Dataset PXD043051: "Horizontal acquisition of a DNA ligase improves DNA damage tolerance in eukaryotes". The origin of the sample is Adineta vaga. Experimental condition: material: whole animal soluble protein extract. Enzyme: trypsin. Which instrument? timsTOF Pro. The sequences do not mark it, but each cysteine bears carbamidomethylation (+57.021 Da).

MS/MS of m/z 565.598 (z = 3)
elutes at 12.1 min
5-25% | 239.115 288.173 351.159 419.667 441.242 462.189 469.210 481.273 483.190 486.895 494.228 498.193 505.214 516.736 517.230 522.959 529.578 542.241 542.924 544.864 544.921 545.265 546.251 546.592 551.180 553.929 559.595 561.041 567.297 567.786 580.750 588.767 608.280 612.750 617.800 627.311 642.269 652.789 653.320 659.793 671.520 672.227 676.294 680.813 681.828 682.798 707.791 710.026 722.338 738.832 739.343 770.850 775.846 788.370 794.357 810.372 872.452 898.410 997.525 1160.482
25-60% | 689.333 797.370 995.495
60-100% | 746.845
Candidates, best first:
1. TTDGSTHGKNESFWK (0.99)
Calculated mass: 1693.7696 Da; Share of listed intensity explained: 40%; Bonds covered: 7 of 14; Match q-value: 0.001; Precursor neutral mass: 1693.772 Da
Peak annotations: 746.845 = y13++ | 797.370 = y14++ | 995.495 = y8 | 689.333 = y12++ | 567.297 = y4 | 788.370 = y14-H2O++ | 810.372 = y6 | 559.595 = prec-H2O+++ | 462.189 = b5 | 680.813 = y12-NH3++